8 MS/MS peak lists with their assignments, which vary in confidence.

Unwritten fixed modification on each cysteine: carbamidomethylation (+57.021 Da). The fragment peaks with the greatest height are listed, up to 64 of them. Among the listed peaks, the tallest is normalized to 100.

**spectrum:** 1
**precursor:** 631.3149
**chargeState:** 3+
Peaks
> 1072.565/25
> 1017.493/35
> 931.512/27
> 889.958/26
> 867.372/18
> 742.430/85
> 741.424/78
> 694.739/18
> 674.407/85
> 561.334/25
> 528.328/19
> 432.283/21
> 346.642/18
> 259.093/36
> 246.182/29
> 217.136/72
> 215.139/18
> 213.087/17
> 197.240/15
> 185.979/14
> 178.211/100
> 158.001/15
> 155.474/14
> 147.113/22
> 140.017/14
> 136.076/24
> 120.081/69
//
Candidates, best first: {"VGDGLSAMTEEQLESVVK": "probable, 90%"}
Precursor error: -0.8 ppm
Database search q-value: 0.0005
Protein match: Phospholipase A-2-activating protein (LOC113502317, A0A7E5WG13)
Ions assigned: y6 at 674.41; y2 at 246.18; y8 at 931.51; y1 at 147.11; y4 at 432.28

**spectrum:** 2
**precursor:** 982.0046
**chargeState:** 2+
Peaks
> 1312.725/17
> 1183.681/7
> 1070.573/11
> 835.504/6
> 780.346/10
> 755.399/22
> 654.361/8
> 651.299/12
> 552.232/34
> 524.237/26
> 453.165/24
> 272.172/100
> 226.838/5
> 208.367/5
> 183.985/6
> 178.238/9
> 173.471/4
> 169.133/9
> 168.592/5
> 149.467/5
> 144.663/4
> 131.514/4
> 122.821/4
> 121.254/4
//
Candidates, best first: {"[Gln->pyro-Glu]-QEDPVVEITTITGPIDPR": "probable, 90%"}
Precursor error: +0.0 ppm
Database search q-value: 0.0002
Protein match: Protein 4.1 homolog isoform X1 (LOC113494423, A0A7E5VJS5)
Ions assigned: y2 at 272.17; b5 at 552.23; a5 at 524.24; b4 at 453.17; y7 at 755.40; y12 at 1312.73; b6 at 651.30; y10 at 1070.57; b7 at 780.35; y6 at 654.36; y11 at 1183.68

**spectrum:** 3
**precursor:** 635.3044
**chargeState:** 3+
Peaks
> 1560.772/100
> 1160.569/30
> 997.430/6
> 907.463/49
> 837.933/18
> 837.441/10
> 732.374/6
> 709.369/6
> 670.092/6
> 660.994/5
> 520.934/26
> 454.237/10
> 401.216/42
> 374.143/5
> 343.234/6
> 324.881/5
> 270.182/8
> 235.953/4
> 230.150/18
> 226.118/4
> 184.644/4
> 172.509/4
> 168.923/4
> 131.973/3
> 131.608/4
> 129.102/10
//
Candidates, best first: {"M[Oxidation]PEQPQAGAAPTTTFGQR": "uncertain, 60%"}
Ions assigned: y8 at 907.46; y12-NH3 at 1160.57; y8 2+ at 454.24; y6 at 709.37; b10 at 997.43; b3 at 374.14

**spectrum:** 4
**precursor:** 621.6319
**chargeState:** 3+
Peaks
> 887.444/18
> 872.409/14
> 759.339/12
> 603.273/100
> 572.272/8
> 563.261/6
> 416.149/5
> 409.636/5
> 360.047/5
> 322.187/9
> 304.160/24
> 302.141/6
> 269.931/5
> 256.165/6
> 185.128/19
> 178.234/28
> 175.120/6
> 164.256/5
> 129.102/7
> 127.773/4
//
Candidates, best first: {"KPM[Oxidation]QEELSTTVPSDER": "probable, 90%"}
Precursor error: +0.6 ppm
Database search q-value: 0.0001
Protein match: Structural maintenance of chromosomes protein (LOC113499145, A0A7E5W3U5)
Ions assigned: y5 at 603.27; y2 at 304.16; b7 at 872.41; b6 at 759.34; b10-H2O 2+ at 572.27; y5 2+ at 302.14; y1 at 175.12

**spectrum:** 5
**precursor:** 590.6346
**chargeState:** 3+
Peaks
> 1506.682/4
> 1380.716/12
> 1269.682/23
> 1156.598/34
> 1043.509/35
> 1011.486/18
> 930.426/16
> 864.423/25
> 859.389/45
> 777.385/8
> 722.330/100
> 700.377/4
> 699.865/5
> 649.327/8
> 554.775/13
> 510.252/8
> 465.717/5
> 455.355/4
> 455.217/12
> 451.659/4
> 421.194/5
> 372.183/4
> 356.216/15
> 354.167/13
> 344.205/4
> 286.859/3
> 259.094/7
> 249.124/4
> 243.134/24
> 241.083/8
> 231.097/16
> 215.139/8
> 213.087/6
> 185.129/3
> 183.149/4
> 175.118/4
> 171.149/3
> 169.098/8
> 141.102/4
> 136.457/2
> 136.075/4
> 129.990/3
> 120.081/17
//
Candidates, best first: {"EELELLLAHPDMFGR": "secure, 99%"}
Precursor error: +0.1 ppm
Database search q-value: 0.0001
Protein match: ADP-ribosylation factor-like protein 6 (LOC113493716, A0A7E5VH28)
Ions assigned: y6 at 722.33; y7 at 859.39; y9 at 1043.51; y10 at 1156.60; internal EL at 243.13; y11 at 1269.68; immonium F at 120.08; y8 at 930.43; a2 at 231.10; b3-H2O at 354.17; y12-H2O at 1380.72; b2-H2O at 241.08; internal EL-CO at 215.14; y4 at 510.25; b2 at 259.09; internal PD at 213.09; y8 2+ at 465.72; y12 2+ at 699.87; y7-H2O 2+ at 421.19; y1 at 175.12; internal LA at 185.13

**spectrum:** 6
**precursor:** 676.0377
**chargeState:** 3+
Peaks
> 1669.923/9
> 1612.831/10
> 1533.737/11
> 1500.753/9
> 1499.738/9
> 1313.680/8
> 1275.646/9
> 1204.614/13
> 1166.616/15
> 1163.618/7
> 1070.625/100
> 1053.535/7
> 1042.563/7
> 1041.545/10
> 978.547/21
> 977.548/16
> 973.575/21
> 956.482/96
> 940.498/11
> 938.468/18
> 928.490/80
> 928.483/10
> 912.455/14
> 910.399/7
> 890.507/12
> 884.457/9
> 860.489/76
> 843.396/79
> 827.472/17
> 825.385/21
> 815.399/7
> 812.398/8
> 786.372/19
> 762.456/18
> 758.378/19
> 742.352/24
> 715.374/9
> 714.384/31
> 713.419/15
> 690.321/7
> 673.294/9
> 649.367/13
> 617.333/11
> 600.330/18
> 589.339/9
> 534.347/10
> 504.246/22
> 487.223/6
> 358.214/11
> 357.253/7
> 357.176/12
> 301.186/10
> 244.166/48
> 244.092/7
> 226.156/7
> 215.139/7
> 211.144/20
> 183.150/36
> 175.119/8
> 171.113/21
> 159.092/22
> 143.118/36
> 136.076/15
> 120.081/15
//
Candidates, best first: {"AVADGRGDTIPIFLQDIPK": "secure, 99%"}
Precursor error: +0.9 ppm
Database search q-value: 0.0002
Protein match: Uncharacterized protein LOC113494683 (LOC113494683, A0A7E5VKR0)
Ions assigned: y9 at 1070.63; b10 at 956.48; y17 2+ at 928.49; b9 at 843.40; y7 at 860.49; y2 at 244.17; a2 at 143.12; internal IP-CO at 183.15; internal PIFLQD at 714.38; b8 at 742.35; internal FLQD at 504.25; b2 at 171.11; y8 at 973.58; b9-H2O at 825.39; internal IP at 211.14; b10-H2O at 938.47; y5 at 600.33; y6 at 713.42; immonium F at 120.08; b12 at 1166.62; b4 at 357.18; internal PIF at 358.21; b18 2+ at 940.50; a10 at 928.48; y15 at 1669.92; b13 at 1313.68; y3 at 357.25; a9 at 815.40; y2-H2O at 226.16; internal TI at 215.14; b11 at 1053.54; internal QD at 244.09

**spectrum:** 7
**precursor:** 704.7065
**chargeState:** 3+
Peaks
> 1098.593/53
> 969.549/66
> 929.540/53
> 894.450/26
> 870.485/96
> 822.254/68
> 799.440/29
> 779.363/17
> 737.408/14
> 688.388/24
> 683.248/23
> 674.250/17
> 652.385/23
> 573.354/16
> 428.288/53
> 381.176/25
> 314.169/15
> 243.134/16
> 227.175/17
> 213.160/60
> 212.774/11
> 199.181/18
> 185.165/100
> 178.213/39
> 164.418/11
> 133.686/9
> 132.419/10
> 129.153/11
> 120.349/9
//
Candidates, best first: {"VLLEAMDELEVAFSHPLAK": "probable, 90%"}
Precursor error: +0.2 ppm
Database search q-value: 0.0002
Ions assigned: a2 at 185.17; y8 at 870.49; y9 at 969.55; b2 at 213.16; y4 at 428.29; y10 at 1098.59; y7 at 799.44; y6 at 652.39; internal LL-CO at 199.18; internal LL at 227.18; internal LE at 243.13; internal LEA at 314.17

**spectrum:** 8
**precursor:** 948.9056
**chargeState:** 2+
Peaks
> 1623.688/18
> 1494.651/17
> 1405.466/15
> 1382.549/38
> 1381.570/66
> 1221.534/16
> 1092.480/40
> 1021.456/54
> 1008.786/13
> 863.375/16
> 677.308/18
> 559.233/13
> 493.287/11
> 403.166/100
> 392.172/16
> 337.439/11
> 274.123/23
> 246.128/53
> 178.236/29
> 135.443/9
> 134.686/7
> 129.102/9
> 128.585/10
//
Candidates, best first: {"CLEICEAGTWGVECGR": "secure, 99%"}
Precursor error: +0.1 ppm
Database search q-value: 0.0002
Protein match: LOW QUALITY PROTEIN: protein draper-like (LOC113500799, A0A7E5WA27)
Ions assigned: b3 at 403.17; y12 at 1381.57; y9 at 1021.46; a2 at 246.13; y10 at 1092.48; b2 at 274.12; y14 at 1623.69; y6 at 677.31; y13 at 1494.65; y7 at 863.38; y11 at 1221.53; y3 at 392.17

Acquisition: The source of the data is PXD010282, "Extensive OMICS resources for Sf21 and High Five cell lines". Organisms in this study: Spodoptera frugiperda and Trichoplusia ni. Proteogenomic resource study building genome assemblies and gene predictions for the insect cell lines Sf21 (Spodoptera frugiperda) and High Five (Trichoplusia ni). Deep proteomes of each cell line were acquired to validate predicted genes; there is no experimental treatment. Protease for the digest: trypsin. These are deconvoluted peaks, so an ion of higher charge, the precursor included, can appear at its 1+ m/z.